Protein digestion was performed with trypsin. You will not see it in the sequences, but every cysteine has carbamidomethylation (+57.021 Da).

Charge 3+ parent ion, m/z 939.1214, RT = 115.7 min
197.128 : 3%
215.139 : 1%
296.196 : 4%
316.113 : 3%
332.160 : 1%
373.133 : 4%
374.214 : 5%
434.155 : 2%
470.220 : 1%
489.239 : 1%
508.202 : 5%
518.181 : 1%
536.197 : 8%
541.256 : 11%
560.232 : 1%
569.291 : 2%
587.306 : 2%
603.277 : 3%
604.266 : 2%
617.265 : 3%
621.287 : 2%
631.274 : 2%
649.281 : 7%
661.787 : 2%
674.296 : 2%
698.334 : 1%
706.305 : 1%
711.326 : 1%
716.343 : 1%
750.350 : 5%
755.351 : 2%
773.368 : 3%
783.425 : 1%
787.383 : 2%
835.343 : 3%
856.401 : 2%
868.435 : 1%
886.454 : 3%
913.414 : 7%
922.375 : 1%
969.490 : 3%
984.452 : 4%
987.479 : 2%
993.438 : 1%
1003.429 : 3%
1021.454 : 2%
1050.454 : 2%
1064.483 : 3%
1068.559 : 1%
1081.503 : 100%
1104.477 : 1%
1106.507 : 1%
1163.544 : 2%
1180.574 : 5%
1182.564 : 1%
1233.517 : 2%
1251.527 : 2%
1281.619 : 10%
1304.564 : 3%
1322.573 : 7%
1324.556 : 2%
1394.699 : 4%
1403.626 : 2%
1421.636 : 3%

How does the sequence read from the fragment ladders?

Precursor m/z 939.1214 at 3+ works out to 2814.342 Da neutral mass.

y-ion series, C-terminus onward, starting at 19.018 (water plus a proton):
y? 374.214: +355.196 = a gap, left open
y? 489.239: +115.025 = D
y? 603.277: +114.038 = N
y? 750.350: +147.073 = F
y? 913.414: +163.064 = Y
y? 984.452: +71.038 = A
y? 1081.503: +97.051 = P
y? 1180.574: +99.071 = V
y? 1281.619: +101.045 = T
y? 1394.699: +113.080 = L/I
Remainder from the last y ion to MH+: 1420.65 = a gap, left open

Stepping through the b ions from the N-terminus, beginning from a proton (1.007):
b? 316.113: +315.106 = a gap (could be E + W, in either order)
b? 373.133: +57.020 = G
b? 536.197: +163.064 = Y
b? 649.281: +113.084 = L/I
b? 706.305: +57.024 = G
b? 835.343: +129.038 = E
b? 922.375: +87.032 = S
b? 1021.454: +99.079 = V
b? 1251.527: +230.073 = a gap (could be D + D, or E + T, in either order)
b? 1322.573: +71.046 = A
b? 1421.636: +99.063 = V

The steps fix [315.106 Da]GYLGESV[230.073 Da]AVLTVPAYFND[355.196 Da], where a mass stands for residues that they leave open. Any L could be I.

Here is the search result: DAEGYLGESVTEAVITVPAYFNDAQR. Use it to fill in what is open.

DAE accounts for the 315.106 gap (calc. 315.107).
TE accounts for the 230.073 gap (calc. 230.090).
AQR accounts for the 355.196 gap (calc. 355.197).
Peptide mass: 2814.335 Da (calculated).

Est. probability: 0.95
Alternative assignments: DAEGYLGETVSEAVITVPAYFNDAQR	0.05
Peak annotations (best match):
374.214 → y3+
489.239 → y4+
603.277 → y5+
750.350 → y6+
913.414 → y7+
984.452 → y8+
1081.503 → y9+
541.256 → y9++
1180.574 → y10+
1281.619 → y11+
1394.699 → y12+
316.113 → b3+
373.133 → b4+
536.197 → b5+
649.281 → b6+
706.305 → b7+
835.343 → b8+
922.375 → b9+
1021.454 → b10+
1251.527 → b12+
1322.573 → b13+
1421.636 → b14+
1064.483 → y9-NH3+
1163.544 → y10-NH3+
518.181 → b5-H2O+
631.274 → b6-H2O+
1003.429 → b10-H2O+
1104.477 → b11-H2O+
1233.517 → b12-H2O+
1304.564 → b13-H2O+
1403.626 → b14-H2O+
508.202 → a5+
621.287 → a6+
197.128 → int VP
215.139 → int IT
332.160 → int PAY